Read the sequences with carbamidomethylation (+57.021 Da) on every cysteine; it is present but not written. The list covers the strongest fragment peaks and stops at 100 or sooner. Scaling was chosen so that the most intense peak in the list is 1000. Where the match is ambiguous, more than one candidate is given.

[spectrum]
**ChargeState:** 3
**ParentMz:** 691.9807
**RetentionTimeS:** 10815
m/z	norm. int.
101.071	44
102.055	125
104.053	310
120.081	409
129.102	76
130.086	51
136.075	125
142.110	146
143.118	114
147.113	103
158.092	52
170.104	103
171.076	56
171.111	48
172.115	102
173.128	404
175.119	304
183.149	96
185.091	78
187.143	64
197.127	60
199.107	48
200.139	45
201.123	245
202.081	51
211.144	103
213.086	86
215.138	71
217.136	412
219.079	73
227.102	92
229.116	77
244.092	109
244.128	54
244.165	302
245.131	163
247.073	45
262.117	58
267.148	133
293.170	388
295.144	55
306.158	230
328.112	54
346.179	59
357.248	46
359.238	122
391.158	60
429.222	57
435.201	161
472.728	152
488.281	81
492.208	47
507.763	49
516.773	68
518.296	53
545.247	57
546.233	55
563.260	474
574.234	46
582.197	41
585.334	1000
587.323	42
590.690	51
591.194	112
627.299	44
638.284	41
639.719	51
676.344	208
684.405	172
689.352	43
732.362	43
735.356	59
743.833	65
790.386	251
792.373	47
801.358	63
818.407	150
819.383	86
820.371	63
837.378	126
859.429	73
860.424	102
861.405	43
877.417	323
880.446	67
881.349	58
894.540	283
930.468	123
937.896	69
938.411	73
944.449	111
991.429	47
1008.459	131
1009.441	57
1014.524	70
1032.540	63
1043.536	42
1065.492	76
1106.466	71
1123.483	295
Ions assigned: 175.119 -> y1+, 306.158 -> y2+, 435.201 -> y3+, 563.260 -> y4+, 676.344 -> y5+, 790.386 -> y6+, 877.417 -> y7+, 1008.459 -> y8+, 1123.483 -> y9+, 245.131 -> b2+, 346.179 -> b3+, 837.378 -> b7+, 1065.492 -> b9+, 158.092 -> y1-NH3+, 545.247 -> y4-H2O+, 546.233 -> y4-NH3+, 991.429 -> y8-NH3+, 1106.466 -> y9-NH3+, 217.136 -> a2+, 391.158 -> int(FNE), 492.208 -> int(TFNE), 101.071 -> Q immonium, 102.055 -> E immonium, 104.053 -> M immonium, 120.081 -> F immonium
Possible sequences:
* MLTTFNEIDMSNIQEMR picked at isotope +1 [weak, 55%]
* MLTTFN(deam)EIDMSNIQEMR [very weak, 35%]
The 1 Da shift has two readings: isotope or deamidation.
From protein: Dihydrolipoyllysine-residue succinyltransferase component of 2-oxoglutarate dehydrogenase complex, mitochondrial (DLST, P36957) | Organism: Homo sapiens

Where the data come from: Origin (species): Homo sapiens. Recorded for this sample: material: colorectal tissue, microdissected cells (FFPE); clinical group: cancer. Precursors were fragmented using HCD.